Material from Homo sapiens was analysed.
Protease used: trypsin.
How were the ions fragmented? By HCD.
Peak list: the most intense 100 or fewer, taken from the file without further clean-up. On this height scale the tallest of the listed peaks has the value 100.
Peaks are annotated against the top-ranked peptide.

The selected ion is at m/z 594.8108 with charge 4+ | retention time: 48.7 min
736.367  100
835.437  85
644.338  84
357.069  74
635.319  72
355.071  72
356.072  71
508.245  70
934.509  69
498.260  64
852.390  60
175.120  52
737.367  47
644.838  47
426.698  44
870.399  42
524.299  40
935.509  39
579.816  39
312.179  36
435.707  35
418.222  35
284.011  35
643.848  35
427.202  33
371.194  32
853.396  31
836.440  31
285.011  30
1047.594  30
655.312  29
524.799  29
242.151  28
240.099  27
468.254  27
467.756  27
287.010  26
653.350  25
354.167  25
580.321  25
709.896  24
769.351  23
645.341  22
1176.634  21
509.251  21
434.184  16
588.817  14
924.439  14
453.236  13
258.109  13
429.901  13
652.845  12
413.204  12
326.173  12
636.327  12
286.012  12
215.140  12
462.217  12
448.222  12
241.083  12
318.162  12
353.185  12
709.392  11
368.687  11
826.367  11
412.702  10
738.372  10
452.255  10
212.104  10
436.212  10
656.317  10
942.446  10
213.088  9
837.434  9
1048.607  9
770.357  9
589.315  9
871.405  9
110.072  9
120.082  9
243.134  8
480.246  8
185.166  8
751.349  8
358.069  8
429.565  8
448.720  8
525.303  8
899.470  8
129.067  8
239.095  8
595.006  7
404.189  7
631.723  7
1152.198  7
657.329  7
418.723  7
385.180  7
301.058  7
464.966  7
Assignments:
175.120 → y1
312.179 → y2
498.260 → y3
635.319 → y4
318.162 → y4 2+
736.367 → y5
368.687 → y5 2+
835.437 → y6
418.222 → y6 2+
934.509 → y7
467.756 → y7 2+
1047.594 → y8
524.299 → y8 2+
1176.634 → y9
588.817 → y9 2+
652.845 → y10 2+
709.392 → y11 2+
480.246 → y3-H2O
579.816 → y9-H2O 2+
643.848 → y10-H2O 2+
644.338 → y10-NH3 2+
508.245 → b5-H2O
655.312 → b6-H2O
769.351 → b7-H2O
870.399 → b8-H2O
215.140 → int(LT)
240.099 → int(QE-H2O)
242.151 → int(IQ)
243.134 → int(EI)
258.109 → int(QE)
353.185 → int(IQE-H2O)
371.194 → int(IQE)
110.072 → imm H
120.082 → imm F
418.723 → y6 2+ isotope
468.254 → y7 2+ isotope
509.251 → b5-H2O isotope
524.799 → y8 2+ isotope
525.303 → y8 2+ 2nd isotope
580.321 → y9-H2O 2+ isotope
589.315 → y9 2+ isotope
636.327 → y4 isotope
644.838 → y10-NH3 2+ isotope
645.341 → y10-NH3 2+ 2nd isotope
656.317 → b6-H2O isotope
737.367 → y5 isotope
738.372 → y5 2nd isotope
770.357 → b7-H2O isotope
836.440 → y6 isotope
871.405 → b8-H2O isotope
935.509 → y7 isotope
Interpretation: [Gln->pyro-Glu]-QALTEFNTAIQEIVVTHWHR (99%)
Chemical formula: C108H162N30O31
Monoisotopic mass: 2375.2022 Da
Bond coverage: 11 of 19
Protein: Endoribonuclease LACTB2 (LACTB2, Q53H82)
Location: 61-80
Precursor neutral mass: 2375.214 Da